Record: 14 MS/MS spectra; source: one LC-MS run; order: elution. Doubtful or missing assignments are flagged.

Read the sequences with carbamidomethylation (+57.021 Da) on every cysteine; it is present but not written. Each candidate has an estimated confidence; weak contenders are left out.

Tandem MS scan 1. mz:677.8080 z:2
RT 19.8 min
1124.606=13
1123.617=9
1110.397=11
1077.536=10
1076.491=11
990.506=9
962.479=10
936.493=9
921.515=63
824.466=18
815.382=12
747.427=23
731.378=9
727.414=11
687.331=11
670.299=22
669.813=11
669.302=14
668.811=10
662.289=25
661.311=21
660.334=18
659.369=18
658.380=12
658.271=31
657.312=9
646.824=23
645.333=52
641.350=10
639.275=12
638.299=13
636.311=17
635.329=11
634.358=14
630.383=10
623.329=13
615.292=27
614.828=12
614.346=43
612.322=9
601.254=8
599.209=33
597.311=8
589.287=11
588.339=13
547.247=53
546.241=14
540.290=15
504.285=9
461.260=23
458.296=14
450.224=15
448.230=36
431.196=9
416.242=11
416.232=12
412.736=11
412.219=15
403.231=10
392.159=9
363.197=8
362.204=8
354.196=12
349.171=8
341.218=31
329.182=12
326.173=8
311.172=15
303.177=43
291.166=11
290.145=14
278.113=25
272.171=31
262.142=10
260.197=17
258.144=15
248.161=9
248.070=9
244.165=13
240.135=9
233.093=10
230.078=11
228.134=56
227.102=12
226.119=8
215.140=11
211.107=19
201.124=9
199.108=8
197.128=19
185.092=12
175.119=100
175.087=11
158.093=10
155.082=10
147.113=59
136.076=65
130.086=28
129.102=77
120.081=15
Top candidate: YNNFQM[+15.9949]HLDR via the M+1 peak (confidence 99%)
Modifications: oxidation on M6
Monoisotopic mass: 1352.5932 Da
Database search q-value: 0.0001
Protein: Protein transport protein Sec24D (SEC24D, O94855)
Protein's organism: Homo sapiens
Peak identities:
120.081	Imm-F
136.076	Imm-Y
158.093	y1-NH3
175.119	y1
278.113	b2
290.145	y2
392.159	b3
403.231	y3
540.290	y4
623.329	y5-CH4SO
670.299	y5-NH3
687.331	y5
815.382	y6
1076.491	y8

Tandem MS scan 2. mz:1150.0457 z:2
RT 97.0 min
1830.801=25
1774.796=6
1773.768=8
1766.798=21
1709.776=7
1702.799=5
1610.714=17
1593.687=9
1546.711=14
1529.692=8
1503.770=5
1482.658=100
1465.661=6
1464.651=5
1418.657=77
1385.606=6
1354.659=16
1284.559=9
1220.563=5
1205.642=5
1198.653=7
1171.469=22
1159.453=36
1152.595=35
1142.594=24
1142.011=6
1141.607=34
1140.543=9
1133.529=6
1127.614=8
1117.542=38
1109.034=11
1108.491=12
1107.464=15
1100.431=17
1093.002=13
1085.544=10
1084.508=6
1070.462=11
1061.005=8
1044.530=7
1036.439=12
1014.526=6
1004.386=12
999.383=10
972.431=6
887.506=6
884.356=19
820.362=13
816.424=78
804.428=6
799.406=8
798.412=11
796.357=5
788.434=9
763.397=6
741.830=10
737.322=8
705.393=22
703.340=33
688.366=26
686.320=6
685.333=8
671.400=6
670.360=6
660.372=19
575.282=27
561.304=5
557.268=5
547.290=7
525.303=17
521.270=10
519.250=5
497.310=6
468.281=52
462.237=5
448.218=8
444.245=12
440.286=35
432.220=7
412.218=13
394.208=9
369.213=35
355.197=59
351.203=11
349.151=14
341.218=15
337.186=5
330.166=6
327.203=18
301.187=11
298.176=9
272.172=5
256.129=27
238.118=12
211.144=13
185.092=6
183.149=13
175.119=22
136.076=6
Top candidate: MCGNTM[+15.9949]SVPLLTDAATVSGAER via the M+2 peak (confidence 40%) or M[+15.9949]CGNTMSVPLLTDAATVSGAER via the M+2 peak (confidence 15%)
The fragments leave the site open.
Peak identities under the best match:
175.119	y1
432.220	y4
519.250	y5
1107.464	b10

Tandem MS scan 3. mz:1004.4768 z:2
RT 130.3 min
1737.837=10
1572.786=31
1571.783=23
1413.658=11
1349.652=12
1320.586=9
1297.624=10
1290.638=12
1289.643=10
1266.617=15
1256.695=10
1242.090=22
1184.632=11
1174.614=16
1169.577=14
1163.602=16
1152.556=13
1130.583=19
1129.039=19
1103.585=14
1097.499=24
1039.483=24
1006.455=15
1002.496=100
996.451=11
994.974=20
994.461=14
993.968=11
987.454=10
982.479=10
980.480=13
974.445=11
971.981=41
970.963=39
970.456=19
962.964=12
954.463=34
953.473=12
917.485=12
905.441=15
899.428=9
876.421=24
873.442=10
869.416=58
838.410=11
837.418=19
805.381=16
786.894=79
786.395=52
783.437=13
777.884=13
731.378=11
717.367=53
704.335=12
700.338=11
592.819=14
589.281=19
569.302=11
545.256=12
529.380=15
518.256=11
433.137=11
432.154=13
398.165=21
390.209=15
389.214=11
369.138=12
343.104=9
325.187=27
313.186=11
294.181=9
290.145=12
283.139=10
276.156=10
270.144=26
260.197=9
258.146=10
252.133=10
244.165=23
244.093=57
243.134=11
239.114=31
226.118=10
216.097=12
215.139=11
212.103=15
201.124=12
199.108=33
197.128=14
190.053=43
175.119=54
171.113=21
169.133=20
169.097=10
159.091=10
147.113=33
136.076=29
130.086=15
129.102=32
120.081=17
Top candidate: TPAPVQM[+15.9949]NLYATWEVDR via the M+1 peak (confidence 90%)
Modifications: oxidation on M7
Monoisotopic mass: 2005.9568 Da
Protein: Phosphofurin acidic cluster sorting protein 1 (PACS1, Q6VY07)
Protein's organism: Homo sapiens
Peak identities:
136.076	Imm-Y
159.091	Imm-W
171.113	a2
175.119	y1
199.108	b2
252.133	b3-H2O
270.144	b3
290.145	y2
325.187	int. PVQ
389.214	y3
518.256	y4
704.335	y5
805.381	y6
837.418	y14-CH4SO++
869.416	y14++
876.421	y7
971.981	p-CH4SO++
994.974	p-H2O++
1039.483	y8
1266.617	y10
1349.652	y11-CH4SO
1413.658	y11
1737.837	y14

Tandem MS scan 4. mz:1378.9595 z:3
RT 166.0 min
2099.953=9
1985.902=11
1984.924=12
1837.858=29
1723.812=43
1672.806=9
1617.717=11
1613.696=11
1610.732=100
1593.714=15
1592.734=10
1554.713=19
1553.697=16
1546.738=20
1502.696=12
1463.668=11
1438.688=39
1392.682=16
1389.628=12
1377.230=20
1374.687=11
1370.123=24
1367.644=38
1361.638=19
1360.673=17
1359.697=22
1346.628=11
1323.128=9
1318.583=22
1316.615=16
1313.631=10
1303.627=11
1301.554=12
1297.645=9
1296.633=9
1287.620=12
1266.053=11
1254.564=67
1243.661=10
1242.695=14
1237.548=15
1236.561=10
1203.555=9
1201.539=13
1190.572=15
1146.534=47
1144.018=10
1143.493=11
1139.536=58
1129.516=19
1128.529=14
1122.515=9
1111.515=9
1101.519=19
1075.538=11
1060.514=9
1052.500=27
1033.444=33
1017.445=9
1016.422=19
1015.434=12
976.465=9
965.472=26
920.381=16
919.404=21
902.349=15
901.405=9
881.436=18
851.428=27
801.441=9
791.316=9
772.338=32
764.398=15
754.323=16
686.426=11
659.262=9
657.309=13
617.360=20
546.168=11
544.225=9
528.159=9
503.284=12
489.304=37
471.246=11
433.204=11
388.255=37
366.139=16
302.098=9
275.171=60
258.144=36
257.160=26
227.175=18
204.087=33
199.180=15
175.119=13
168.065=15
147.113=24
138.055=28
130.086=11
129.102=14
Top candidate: AGSCQQGSGPAASAATASPQLSSEIENLM[+15.9949]SQGYSYQDIQK via the M+1 peak (confidence 65%) or AGSCQQGSGPAASAATASPQLSSEIEN[+0.9840]LM[+15.9949]SQGYSYQDIQK (confidence 20%)
Deamidation and a 13C precursor both add about 1 Da.
Protein: E3 ubiquitin-protein ligase CBL (CBL, P22681)
Protein's organism: Homo sapiens
Peak identities under the best match:
129.102	y1-H2O
130.086	y1-NH3
147.113	y1
257.160	y2-H2O
258.144	y2-NH3
275.171	y2
388.255	y3
503.284	y4
881.436	y7
901.405	y15-H2O++
1101.519	y9
1287.620	y22++
1301.554	b15
1316.615	y11
1985.902	b22

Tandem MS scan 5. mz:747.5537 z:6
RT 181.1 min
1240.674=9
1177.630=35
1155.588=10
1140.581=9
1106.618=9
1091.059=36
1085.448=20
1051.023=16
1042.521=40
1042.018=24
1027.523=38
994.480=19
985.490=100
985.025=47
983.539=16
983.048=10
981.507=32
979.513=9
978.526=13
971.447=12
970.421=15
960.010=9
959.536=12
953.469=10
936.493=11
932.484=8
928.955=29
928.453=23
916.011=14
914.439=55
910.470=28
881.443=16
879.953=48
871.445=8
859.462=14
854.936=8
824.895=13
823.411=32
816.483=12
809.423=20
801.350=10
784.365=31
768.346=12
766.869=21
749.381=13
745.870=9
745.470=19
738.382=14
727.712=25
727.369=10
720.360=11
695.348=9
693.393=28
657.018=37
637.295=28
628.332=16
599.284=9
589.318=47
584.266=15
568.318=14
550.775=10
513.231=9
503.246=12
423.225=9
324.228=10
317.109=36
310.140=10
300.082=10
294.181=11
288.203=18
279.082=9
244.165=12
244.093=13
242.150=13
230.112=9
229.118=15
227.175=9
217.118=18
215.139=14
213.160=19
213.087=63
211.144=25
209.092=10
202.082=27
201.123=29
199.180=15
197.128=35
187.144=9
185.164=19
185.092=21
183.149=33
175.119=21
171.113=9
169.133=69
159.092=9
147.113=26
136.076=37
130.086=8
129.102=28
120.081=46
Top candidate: EPILNIHDLTQIHSDM[+15.9949]NLPVPDPILLTNSHDGLDGPTYKK via the M+3 peak (confidence 90%)
Modifications: oxidation on M16
Monoisotopic mass: 4476.2635 Da
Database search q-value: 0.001
Protein: Proteasome activator complex subunit 3 (PSME3, P61289)
Protein's organism: Homo sapiens
Peak identities:
129.102	y1-H2O
130.086	y1-NH3
136.076	Imm-Y
147.113	y1
209.092	b2-H2O
294.181	int. PVP
310.140	int. PDP
324.228	int. PIL
423.225	int. PDPI
657.018	y18+++
693.393	y6
727.712	y20+++
766.869	y14++
823.411	y15++
854.936	b15-H2O++
871.445	y16-NH3++
879.953	y16++
928.453	b16-H2O++
928.955	b16-H2O++ 13C
932.484	b8
936.493	y17++
978.526	y9
985.025	y18++
994.480	b17++
1042.018	b18-H2O++
1042.521	b18-H2O++ 13C
1051.023	b18++
1091.059	y20++

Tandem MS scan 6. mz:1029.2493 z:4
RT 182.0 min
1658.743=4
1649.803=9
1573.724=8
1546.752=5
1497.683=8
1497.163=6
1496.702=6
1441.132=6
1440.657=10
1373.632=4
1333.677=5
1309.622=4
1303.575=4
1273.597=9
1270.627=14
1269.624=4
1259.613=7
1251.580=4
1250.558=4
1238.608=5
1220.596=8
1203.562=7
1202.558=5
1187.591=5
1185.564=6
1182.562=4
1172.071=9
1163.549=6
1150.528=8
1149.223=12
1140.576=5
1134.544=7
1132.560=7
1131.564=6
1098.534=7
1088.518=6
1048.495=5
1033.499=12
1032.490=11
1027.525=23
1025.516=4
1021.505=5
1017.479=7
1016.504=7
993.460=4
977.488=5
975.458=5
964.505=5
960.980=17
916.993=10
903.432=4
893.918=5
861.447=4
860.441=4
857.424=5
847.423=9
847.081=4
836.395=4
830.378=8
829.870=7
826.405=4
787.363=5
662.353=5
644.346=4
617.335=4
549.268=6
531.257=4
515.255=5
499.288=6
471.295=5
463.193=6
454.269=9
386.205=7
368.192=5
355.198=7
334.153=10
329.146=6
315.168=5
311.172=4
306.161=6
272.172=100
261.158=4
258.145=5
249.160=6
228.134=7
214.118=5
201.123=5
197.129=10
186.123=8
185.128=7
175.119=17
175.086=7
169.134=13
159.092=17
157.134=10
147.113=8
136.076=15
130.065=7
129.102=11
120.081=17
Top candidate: YINFEHNVAGQWNPVFM[+15.9949]QPLPEEEIVIRDDQDPR via the M+2 peak (confidence 80%) or YINFEHNVAGQWNPVFM[+15.9949]Q[+0.9840]PLPEEEIVIRDDQDPR via the M+1 peak (confidence 5%)
Deamidation and a 13C precursor both add about 1 Da.
Protein: Nuclear pore complex protein Nup160 (NUP160, Q12769)
Protein's organism: Homo sapiens
Peak identities under the best match:
120.081	Imm-F
136.076	Imm-Y
159.092	Imm-W
175.119	y1
228.134	int. VAG
249.160	a2
272.172	y2
311.172	int. NPV
515.255	y4
787.363	b13++
847.081	y21+++
847.423	y21+++ 13C
960.980	y16++
1016.504	y17-NH3++
1017.479	b8
1088.518	b9
1098.534	y18++
1149.223	y29+++
1163.549	y19-NH3++
1172.071	y19++
1273.597	b11
1573.724	b13

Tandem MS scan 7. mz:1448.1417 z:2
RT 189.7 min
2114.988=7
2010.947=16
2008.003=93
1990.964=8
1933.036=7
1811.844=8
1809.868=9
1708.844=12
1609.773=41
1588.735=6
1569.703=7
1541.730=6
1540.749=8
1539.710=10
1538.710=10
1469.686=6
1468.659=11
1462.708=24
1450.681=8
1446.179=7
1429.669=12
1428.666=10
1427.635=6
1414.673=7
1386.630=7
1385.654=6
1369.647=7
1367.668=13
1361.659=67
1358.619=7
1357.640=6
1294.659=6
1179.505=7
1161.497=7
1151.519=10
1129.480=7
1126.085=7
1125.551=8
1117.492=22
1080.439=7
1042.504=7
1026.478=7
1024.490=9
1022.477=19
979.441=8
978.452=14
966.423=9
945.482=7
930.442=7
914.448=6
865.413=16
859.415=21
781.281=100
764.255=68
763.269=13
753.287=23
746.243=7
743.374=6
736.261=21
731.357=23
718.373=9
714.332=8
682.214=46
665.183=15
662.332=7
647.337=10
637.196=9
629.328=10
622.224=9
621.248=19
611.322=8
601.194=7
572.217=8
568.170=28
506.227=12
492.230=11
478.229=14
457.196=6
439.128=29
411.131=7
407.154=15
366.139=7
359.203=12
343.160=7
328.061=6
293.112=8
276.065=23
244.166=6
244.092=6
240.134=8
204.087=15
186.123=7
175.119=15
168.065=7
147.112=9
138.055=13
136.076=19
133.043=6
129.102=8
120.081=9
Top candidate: not identified

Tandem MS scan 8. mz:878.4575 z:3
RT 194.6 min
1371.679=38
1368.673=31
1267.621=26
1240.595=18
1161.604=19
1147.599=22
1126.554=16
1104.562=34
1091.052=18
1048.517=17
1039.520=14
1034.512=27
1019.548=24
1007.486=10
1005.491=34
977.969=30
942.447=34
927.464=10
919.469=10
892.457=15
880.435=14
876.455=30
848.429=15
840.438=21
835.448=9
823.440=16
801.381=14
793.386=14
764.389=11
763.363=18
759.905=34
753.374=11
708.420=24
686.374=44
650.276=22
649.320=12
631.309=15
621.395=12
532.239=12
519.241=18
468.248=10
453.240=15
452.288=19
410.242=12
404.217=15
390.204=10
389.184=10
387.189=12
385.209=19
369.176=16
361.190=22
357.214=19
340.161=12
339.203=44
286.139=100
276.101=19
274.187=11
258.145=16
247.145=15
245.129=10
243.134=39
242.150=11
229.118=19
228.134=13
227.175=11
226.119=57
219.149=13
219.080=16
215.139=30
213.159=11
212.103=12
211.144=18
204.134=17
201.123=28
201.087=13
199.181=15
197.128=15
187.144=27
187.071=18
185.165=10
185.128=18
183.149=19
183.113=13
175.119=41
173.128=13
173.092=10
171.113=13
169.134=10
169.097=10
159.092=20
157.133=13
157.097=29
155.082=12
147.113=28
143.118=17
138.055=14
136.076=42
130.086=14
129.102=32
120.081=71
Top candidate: [+43.0058]-APQLLIAPFKEEDEWDSPHIVR (confidence 50%)
Peak identities:
120.081	Imm-F
159.092	Imm-W
175.119	y1
212.103	b2
274.187	y2
340.161	b3
453.240	b4
708.420	y6
823.440	y7
840.438	y21+++
942.447	y15++
977.969	y16++
1034.512	y17++
1091.052	y18++
1147.599	y19++

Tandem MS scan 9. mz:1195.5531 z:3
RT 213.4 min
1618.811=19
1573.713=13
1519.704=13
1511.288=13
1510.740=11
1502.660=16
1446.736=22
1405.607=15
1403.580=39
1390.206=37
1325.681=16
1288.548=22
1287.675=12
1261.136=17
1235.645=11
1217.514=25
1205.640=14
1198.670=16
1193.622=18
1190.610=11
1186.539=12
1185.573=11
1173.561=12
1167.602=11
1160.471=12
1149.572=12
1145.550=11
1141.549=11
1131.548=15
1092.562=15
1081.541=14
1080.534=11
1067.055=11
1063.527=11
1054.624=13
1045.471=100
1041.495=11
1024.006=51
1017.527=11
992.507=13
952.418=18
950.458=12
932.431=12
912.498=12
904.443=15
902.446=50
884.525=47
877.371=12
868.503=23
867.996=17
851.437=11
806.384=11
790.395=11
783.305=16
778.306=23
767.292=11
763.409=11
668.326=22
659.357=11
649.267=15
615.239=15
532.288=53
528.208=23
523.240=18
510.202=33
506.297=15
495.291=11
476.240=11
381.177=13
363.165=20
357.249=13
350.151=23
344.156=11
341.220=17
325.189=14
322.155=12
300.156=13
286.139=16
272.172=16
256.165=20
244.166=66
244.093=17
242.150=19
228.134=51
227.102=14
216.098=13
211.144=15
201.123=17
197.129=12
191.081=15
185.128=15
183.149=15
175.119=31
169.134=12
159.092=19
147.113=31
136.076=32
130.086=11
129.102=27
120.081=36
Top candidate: EPATM[+15.9949]SWLEENVHEVLQAVDAGDPAVEACENR via the M+2 peak (confidence 60%) or EPATM[+15.9949]SWLEEN[+0.9840]VHEVLQAVDAGDPAVEACENR via the M+1 peak (confidence 20%) or EPATM[+15.9949]SWLEENVHEVLQ[+0.9840]AVDAGDPAVEACENR via the M+1 peak (confidence 5%)
Deamidation and a 13C precursor both add about 1 Da.
Protein: Ribosome quality control complex subunit TCF25 (TCF25, Q9BQ70)
Protein's organism: Homo sapiens
Peak identities under the best match:
159.092	Imm-W
175.119	y1
227.102	b2
244.093	int. DAG
286.139	int. AVD
300.156	int. AVE
341.220	int. VLQ
381.177	b4-H2O
523.240	y9++
528.208	b5-H2O
615.239	b6-H2O
649.267	y5
778.306	y6
877.371	y7
932.431	b8
1045.471	y9
1131.548	y21-NH3++
1217.514	y11
1288.548	y12
1403.580	y13
1502.660	y14
1573.713	y15

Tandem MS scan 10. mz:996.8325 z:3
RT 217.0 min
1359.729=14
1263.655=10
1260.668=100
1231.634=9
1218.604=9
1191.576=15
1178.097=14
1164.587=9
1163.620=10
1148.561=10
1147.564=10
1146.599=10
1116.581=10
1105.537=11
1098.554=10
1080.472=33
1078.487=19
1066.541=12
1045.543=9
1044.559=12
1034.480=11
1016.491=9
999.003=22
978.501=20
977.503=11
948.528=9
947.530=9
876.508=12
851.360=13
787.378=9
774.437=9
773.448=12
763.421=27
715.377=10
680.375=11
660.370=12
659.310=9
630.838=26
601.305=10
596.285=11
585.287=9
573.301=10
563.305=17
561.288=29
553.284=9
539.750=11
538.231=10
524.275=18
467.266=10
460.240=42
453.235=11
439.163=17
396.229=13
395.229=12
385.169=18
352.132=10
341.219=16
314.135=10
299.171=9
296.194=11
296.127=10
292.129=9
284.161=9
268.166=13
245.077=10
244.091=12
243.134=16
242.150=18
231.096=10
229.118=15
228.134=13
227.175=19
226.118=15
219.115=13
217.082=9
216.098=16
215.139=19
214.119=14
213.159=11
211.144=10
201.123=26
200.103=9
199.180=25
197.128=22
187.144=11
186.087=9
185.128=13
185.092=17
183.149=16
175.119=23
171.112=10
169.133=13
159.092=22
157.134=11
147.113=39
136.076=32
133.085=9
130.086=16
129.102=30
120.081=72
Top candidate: SGMALM[+31.9898]EVNLLSGFM[+15.9949]VPSEAISLSETVK (confidence 25%) or SGM[+31.9898]ALMEVNLLSGFM[+15.9949]VPSEAISLSETVK (confidence 15%)
The fragments leave the site open.
Peak identities under the best match:
120.081	Imm-F
129.102	y1-H2O
130.086	y1-NH3
147.113	y1
284.161	int. VPS
292.129	int. SGF
296.127	int. PSE-H2O
314.135	int. PSE
341.219	int. NLL
352.132	int. GFM[+15.9949]
385.169	int. PSEA
439.163	int. SGFM[+15.9949]
563.305	y5
573.301	y11-H2O++
585.287	int. PSEAIS
630.838	y12++
680.375	y13++
763.421	y7
851.360	b8
876.508	y8
947.530	y9
948.528	y9 13C
1078.487	b10
1146.599	y11-NH3
1163.620	y11
1191.576	b11
1260.668	y12
1359.729	y13

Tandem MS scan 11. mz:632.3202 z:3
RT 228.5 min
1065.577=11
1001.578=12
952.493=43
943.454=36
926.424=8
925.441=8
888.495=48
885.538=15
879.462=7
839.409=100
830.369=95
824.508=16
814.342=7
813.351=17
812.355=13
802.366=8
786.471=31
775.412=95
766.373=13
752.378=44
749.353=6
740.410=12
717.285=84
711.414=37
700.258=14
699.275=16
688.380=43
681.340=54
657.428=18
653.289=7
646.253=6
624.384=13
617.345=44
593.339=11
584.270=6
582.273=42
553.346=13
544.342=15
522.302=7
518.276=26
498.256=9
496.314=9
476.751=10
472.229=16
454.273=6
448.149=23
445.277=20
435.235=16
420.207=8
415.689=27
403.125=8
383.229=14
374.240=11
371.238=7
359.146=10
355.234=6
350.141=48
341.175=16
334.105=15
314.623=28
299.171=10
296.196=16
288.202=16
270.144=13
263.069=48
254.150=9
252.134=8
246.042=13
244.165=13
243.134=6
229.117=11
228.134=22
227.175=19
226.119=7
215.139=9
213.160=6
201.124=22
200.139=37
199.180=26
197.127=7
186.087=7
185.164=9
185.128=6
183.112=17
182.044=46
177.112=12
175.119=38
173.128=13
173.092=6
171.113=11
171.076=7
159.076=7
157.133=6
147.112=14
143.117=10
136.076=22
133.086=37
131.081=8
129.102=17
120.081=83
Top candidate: DM[+15.9949]ANPTALLLSAVM[+31.9898]MLR (confidence 55%) or DM[+15.9949]ANPTALLLSAVMM[+31.9898]LR (confidence 35%)
The fragments leave the site open.
Protein: Isocitrate dehydrogenase [NAD] subunit alpha, mitochondrial (IDH3A, P50213)
Protein's organism: Homo sapiens
Peak identities under the best match:
175.119	y1
252.134	int. PTA-H2O
263.069	b2
270.144	int. PTA
288.202	y2
334.105	b3
341.175	y5++
383.229	int. PTAL
420.207	y7++
448.149	b4
476.751	y8++
496.314	int. PTALL
582.273	y4
646.253	b6
653.289	b7-CH4SO
681.340	y5
699.275	b7-H2O
700.258	b7-NH3
717.285	b7
752.378	y6
766.373	b8-CH4SO
812.355	b8-H2O
830.369	b8
839.409	y7
925.441	b9-H2O
926.424	b9-NH3
943.454	b9
952.493	y8
1065.577	y9

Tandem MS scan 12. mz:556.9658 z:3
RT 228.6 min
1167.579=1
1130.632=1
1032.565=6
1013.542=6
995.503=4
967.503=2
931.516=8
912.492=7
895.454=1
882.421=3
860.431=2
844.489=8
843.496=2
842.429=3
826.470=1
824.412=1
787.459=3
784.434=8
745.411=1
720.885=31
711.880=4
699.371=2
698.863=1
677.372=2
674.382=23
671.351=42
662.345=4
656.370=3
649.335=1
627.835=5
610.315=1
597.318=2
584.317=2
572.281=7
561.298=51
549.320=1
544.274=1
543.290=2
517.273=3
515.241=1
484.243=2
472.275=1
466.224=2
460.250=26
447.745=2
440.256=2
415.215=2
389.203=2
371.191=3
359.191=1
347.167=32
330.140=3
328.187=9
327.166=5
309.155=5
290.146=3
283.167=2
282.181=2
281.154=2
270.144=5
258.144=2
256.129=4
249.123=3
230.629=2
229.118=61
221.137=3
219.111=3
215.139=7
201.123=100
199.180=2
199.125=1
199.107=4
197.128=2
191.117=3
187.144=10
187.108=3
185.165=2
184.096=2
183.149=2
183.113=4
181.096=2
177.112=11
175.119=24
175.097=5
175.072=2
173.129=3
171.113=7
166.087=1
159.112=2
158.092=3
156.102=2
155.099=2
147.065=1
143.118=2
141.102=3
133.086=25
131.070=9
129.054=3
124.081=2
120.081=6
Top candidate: no confident match

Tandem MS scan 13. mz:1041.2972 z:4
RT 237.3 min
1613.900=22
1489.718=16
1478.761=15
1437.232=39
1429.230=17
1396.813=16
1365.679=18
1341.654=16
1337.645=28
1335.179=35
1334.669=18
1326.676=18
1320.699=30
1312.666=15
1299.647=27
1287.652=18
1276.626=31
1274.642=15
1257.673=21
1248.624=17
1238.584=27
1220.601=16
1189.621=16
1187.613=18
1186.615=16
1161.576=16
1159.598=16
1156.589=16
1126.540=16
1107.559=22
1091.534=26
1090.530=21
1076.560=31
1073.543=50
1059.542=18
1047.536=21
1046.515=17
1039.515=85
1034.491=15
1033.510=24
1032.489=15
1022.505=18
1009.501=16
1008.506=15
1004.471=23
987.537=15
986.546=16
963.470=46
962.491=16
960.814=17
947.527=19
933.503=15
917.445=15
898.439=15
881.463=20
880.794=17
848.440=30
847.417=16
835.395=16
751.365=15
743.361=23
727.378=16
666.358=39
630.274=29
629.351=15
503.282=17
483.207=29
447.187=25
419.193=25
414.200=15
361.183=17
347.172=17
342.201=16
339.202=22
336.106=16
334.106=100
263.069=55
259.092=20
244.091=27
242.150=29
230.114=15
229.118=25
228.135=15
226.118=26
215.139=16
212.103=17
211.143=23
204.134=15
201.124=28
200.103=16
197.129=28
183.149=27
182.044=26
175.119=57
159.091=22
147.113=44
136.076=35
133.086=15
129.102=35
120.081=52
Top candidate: QDLTQSLIM[+15.9949]IQPILYSYSFHGPPEPVLLDSSSILADR via the M+2 peak (confidence 90%)
Modifications: oxidation on M9
Monoisotopic mass: 4159.1187 Da
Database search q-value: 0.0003
Protein: Protein transport protein Sec23B (SEC23B, Q15437)
Protein's organism: Homo sapiens
Peak identities:
120.081	Imm-F
136.076	Imm-Y
175.119	y1
244.091	b2
361.183	y3
848.440	y8
881.463	b8-H2O
963.470	y9
1046.515	b9
1059.542	y10-NH3
1076.560	y10
1159.598	b10
1189.621	y11
1287.652	b11
1437.232	y26++

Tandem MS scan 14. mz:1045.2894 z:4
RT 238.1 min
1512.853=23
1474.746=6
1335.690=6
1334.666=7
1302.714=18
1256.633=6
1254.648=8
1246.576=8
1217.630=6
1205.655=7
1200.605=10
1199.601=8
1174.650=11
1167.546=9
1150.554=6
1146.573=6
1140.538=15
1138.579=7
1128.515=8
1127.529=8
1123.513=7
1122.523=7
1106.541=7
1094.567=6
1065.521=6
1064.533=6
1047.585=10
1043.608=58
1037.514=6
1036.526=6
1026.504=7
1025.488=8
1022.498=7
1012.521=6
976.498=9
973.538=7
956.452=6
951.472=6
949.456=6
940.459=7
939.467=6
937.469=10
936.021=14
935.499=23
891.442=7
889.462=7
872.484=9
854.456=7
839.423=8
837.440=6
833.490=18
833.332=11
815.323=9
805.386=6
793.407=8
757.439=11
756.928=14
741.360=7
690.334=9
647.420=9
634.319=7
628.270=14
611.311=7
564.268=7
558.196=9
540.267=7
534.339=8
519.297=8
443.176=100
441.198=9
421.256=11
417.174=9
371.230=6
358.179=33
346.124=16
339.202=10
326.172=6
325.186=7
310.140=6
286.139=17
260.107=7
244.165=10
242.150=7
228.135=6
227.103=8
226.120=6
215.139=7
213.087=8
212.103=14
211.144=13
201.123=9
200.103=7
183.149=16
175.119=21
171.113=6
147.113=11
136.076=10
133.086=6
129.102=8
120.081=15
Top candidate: MQSSIN[+0.9840]GNPPLPNPFGDPNLSQPIM[+15.9949]PIQQNVADILFVR via the M+2 peak (confidence 75%) or MQSSINGN[+0.9840]PPLPNPFGDPNLSQPIM[+15.9949]PIQQNVADILFVR via the M+2 peak (confidence 15%)
Protein: Ubiquitin carboxyl-terminal hydrolase 9X (USP9X, Q93008)
Protein's organism: Homo sapiens
Peak identities under the best match:
120.081	Imm-F
175.119	y1
260.107	b2
286.139	int. IN[+0.9840]G
325.186	int. LPN
339.202	int. QPI
358.179	int. PIM[+15.9949]
417.174	int. PFGD
421.256	y3
534.339	y4
628.270	int. PNPFGD
647.420	y5
756.928	y13++
815.323	b8-H2O
833.332	b8
833.490	y7
935.499	y16++
1122.523	b11-H2O
1123.513	b11-NH3
1140.538	b11
1174.650	y10
1302.714	y11
1512.853	y13

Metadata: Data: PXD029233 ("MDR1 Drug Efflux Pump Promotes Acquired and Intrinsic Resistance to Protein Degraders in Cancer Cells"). organism=Homo sapiens. The study asks how cancer cells acquire resistance to PROTAC protein degraders. Total proteomes of degrader-resistant cancer cell lines, such as MZ1-resistant SUM159 cells, were compared with parental cells to identify resistance mechanisms, which pointed to the drug efflux pump MDR1. Sample conditions: strain: SUM159; material: cancer cells; resistance: MZ1-resistant; extract: total proteome. Digested with trypsin. Fragmented by HCD.